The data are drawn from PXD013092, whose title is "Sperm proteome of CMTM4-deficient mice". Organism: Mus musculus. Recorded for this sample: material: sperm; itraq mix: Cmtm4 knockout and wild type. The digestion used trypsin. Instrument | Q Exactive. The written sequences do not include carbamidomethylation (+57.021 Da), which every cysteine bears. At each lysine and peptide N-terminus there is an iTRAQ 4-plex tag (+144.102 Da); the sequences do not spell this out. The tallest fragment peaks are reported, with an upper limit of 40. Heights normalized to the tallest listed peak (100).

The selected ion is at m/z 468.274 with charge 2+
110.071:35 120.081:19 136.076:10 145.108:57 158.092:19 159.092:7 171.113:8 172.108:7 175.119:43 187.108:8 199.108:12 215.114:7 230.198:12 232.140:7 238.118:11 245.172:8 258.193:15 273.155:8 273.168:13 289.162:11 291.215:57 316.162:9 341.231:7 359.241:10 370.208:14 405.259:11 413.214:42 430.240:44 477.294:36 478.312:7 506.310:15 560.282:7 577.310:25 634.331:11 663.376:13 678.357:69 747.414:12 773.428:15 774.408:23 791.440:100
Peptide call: LTFPTGR [almost certain]
Elemental formula: C40[13C]3H70N11[15N]O11 | Theoretical neutral mass: 934.5358 Da | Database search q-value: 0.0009 | Protein match: Putative phospholipase B-like 2 (Plbd2, Q3TCN2) | Protein's organism: Mus musculus | Measured neutral mass: 934.533 Da
Explained peaks:
* 175.12 = y1+
* 232.14 = y2+
* 430.24 = y4+
* 577.31 = y5+
* 289.16 = y5++
* 678.36 = y6+
* 258.19 = b1+
* 359.24 = b2+
* 506.31 = b3+
* 158.09 = y1-NH3+
* 215.11 = y2-NH3+
* 316.16 = y3-NH3+
* 413.21 = y4-NH3+
* 560.28 = y5-NH3+
* 341.23 = b2-H2O+
* 230.20 = a1+
* 478.31 = a3+
* 171.11 = int PT-CO
* 199.11 = int PT
* 120.08 = imm. F
* 145.11 = cleaved tag